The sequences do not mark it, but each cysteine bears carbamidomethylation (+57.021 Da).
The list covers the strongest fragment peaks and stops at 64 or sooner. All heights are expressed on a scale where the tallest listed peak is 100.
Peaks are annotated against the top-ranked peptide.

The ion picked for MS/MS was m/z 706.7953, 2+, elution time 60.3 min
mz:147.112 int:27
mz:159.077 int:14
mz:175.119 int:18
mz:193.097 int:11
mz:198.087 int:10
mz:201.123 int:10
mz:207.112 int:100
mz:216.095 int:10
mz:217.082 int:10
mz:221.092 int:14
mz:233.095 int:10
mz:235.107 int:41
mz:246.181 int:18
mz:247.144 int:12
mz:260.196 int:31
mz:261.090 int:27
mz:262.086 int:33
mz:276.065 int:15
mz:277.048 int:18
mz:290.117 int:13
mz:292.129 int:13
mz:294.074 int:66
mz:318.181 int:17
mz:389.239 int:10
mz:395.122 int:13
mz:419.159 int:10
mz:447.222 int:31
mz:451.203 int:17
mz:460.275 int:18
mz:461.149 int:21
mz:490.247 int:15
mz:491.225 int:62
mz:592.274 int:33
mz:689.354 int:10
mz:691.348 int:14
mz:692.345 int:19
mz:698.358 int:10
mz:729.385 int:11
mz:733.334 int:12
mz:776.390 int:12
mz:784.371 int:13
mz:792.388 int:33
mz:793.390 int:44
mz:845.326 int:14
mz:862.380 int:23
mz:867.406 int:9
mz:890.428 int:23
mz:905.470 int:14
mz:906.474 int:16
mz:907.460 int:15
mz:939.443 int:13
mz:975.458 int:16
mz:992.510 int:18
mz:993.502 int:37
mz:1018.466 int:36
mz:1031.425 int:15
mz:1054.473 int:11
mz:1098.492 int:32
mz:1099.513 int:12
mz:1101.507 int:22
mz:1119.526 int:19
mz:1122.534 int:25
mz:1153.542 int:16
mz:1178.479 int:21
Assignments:
294.07  y2
395.12  y3
845.33  y7
1031.43  y9
1178.48  y10
235.11  b2
890.43  b8
1018.47  b9
1119.53  b10
276.07  y2-H2O
451.20  b4-H2O
1101.51  b10-H2O
207.11  a2
Candidate: SFFSVHGQQTCD
How sure: 99%
Chemical formula: C60H85N17O21S; Theoretical neutral mass: 1411.5827 Da; Precursor mass error: -4.7 ppm; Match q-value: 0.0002; Specificity: one end was not made by the enzyme; Order not fixed by the main ion series: S1-F2, S4-V5, H6-Q8, C11-D12

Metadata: Sample source (organism): Cricetulus griseus. The sample: strain: CHO-K1 (monoclonal antibody producing); material: cells; medium: SFM-II; treatment: temperature shift to 31 °C. Peptides were produced with trypsin as the protease. The mass spectrometer used was Orbitrap Eclipse, with HCD as the fragmentation method.